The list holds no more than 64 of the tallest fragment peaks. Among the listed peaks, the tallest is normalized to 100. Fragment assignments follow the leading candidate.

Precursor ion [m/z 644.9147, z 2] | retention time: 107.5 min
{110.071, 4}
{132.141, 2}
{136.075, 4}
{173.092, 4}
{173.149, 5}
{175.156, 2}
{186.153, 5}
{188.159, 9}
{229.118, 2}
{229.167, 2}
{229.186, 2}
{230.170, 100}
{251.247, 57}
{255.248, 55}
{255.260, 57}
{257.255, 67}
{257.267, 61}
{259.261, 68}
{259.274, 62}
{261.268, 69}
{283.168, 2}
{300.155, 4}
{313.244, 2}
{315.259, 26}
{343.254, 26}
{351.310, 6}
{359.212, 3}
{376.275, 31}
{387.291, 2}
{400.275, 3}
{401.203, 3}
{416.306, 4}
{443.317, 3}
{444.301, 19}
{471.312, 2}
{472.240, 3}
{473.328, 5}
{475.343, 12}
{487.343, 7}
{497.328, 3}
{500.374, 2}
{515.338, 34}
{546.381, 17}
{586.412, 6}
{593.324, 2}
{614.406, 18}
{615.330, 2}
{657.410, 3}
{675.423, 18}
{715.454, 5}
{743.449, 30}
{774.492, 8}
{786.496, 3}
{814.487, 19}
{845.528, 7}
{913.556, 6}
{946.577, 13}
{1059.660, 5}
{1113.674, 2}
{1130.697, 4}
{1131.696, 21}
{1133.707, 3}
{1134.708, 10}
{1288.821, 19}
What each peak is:
m/z 376.275: y1
m/z 475.343: y2
m/z 546.381: y3
m/z 675.423: y4
m/z 774.492: y5
m/z 845.528: y6
m/z 946.577: y7
m/z 343.254: b1
m/z 444.301: b2
m/z 515.338: b3
m/z 614.406: b4
m/z 743.449: b5
m/z 814.487: b6
m/z 913.556: b7
m/z 657.410: y4-H2O
m/z 497.328: b3-H2O
m/z 315.259: a1
m/z 416.306: a2
m/z 487.343: a3
m/z 586.412: a4
m/z 715.454: a5
m/z 786.496: a6
m/z 1288.821: precursor
m/z 300.155: internal AVE
m/z 401.203: internal TAVE
m/z 230.170: intact tag
Proposed peptides: {"[+229.1629]-LTAVEAVK[+229.1629]": "high, 99%"}
Formula: C53[13C]8H107N11[15N]2O16
Calculated mass: 1287.8168 Da
Intensity explained: 41%
Backbone bonds with an ion: 7 of 7
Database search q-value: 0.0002
Measured neutral mass: 1287.815 Da
Stretches of unproven order: none

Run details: Organism(s): Mytilus galloprovincialis. Sample details: material: oocytes; multiplexed conditions: seawater control, DMSO 1.5 M, ethylene glycol 1.5 M, each cryoprotectant with flash freezing or monitored slow freezing; fraction: 5. Digestion: trypsin. The spectra were recorded on LTQ Orbitrap Elite.